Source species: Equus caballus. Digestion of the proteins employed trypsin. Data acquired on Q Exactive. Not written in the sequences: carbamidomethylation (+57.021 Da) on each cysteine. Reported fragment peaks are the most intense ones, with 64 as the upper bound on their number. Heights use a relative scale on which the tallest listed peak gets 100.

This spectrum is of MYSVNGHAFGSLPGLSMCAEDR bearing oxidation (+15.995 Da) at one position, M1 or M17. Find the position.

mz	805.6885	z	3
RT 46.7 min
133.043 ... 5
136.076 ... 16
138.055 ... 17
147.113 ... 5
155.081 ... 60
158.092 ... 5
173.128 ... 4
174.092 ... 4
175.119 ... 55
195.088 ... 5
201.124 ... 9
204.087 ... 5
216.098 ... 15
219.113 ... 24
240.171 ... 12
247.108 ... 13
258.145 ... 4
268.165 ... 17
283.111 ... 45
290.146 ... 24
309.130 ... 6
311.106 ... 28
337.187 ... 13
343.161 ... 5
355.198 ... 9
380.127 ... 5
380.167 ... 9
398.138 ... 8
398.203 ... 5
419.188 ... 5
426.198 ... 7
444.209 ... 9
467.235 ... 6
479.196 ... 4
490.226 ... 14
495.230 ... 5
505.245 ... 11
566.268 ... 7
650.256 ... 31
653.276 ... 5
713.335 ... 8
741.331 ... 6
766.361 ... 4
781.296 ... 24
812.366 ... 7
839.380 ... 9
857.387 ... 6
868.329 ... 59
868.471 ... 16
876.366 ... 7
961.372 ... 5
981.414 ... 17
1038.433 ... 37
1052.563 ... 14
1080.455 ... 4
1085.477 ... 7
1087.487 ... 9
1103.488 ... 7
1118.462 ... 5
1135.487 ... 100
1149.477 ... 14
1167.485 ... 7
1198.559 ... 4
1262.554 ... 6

Ion(s) y7 at 868.329, y9 at 1038.433 and y10 at 1135.487: match for M1, no match for M17. The modification lies on M1, hence M[+15.9949]YSVNGHAFGSLPGLSMCAEDR.

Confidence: 99%
Labelled peaks: y1 175.119, y2 290.146, y3 419.188, y4 490.226, y5 650.256, y6 781.296, y7 868.329, y8 981.414, y9 1038.433, y10 1135.487, b2 311.106, b3 398.138, b8 876.366, b10 1080.455, b11 1167.485, y1-NH3 158.092, y10-NH3 1118.462, b2-CH4SO 247.108, b3-H2O 380.127, b4-H2O 479.196, b7-CH4SO 741.331, b8-CH4SO 812.366, b11-CH4SO 1103.488, b11-H2O 1149.477, b12-H2O 1262.554, a2 283.111, PG internal 155.081, SL-CO internal 173.128, GH internal 195.088, SL internal 201.124, AF internal 219.113, GSL internal 258.145, LPG internal 268.165, NGH internal 309.130, GSLP internal 355.198, NGHA internal 380.167, immonium C(cam) 133.043, immonium Y 136.076
Probably co-isolated: TGGLDLPSPPTDTPLK, 2+, precursor 804.93. Ions: y1 147.113, b3 216.098, b5 444.209, y8 868.471, y10 1052.563